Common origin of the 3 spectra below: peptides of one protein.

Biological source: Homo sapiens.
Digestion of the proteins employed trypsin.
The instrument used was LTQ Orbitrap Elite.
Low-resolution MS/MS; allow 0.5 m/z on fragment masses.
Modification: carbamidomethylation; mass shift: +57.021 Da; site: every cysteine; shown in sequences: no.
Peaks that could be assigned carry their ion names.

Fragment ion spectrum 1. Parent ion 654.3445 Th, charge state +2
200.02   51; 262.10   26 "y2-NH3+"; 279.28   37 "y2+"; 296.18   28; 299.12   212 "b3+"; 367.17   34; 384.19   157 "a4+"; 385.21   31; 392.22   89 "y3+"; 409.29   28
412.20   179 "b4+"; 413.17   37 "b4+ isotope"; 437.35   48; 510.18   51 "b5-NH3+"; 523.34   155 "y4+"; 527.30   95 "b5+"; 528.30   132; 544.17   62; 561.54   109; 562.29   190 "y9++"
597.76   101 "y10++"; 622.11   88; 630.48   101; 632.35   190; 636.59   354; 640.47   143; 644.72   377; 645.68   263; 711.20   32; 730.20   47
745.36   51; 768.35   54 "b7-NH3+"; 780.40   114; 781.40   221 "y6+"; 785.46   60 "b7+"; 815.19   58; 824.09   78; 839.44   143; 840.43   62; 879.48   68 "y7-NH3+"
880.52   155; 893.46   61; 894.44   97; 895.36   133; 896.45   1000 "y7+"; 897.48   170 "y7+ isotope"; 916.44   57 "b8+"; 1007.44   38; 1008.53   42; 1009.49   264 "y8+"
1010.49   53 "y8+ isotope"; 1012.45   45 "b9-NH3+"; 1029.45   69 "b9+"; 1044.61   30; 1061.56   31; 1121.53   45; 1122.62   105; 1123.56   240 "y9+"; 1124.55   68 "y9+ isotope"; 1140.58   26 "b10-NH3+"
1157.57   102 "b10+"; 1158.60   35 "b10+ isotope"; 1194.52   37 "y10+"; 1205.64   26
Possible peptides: {"LANIDEEMLQK(+4.03)": "99%"}

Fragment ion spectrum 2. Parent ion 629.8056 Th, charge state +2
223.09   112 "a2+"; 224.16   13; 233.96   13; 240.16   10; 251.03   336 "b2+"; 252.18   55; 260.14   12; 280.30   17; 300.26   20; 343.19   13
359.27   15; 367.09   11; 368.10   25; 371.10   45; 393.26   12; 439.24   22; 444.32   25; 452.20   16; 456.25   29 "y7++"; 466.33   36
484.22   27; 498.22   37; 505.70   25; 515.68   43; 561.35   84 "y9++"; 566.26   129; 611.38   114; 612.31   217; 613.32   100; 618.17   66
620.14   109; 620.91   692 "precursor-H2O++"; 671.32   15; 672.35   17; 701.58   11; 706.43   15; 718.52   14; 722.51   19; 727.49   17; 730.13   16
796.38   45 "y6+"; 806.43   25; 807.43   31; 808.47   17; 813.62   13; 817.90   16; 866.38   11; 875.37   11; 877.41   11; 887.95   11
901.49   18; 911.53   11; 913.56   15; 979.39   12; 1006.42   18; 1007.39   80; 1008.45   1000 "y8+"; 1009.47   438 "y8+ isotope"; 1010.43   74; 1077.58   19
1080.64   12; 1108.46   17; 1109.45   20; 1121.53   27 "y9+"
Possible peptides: {"HLPDNECIEK(+4.03)": "99%"}

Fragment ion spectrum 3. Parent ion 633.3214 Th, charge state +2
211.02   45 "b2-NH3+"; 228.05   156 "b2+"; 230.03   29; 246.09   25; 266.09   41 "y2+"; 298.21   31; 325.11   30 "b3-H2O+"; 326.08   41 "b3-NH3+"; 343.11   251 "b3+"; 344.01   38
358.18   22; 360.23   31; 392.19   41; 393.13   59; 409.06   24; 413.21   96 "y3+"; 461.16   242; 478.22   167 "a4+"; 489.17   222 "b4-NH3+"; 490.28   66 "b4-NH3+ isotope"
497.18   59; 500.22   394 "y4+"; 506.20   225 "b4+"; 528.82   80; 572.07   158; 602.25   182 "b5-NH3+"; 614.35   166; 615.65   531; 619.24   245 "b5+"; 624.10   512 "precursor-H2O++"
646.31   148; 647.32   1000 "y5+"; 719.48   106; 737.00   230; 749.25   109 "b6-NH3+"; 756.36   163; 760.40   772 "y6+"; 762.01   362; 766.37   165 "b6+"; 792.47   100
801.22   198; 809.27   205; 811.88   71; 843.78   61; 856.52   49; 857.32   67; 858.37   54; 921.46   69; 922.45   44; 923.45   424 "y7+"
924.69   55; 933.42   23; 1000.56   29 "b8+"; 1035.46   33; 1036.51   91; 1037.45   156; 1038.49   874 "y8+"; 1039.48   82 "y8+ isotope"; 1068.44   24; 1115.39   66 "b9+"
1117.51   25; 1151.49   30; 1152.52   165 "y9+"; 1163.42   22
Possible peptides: {"LNDYIFSFDK(+4.03)": "99%"}

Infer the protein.
Arginine--tRNA ligase, cytoplasmic (RARS1, P54136).

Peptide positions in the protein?
HLPDNECIEK (144-153), LNDYIFSFDK (513-522), LANIDEEMLQK (547-557).

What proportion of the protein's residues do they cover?
The sequence coverage is 31 of 660 residues, equal to 5%.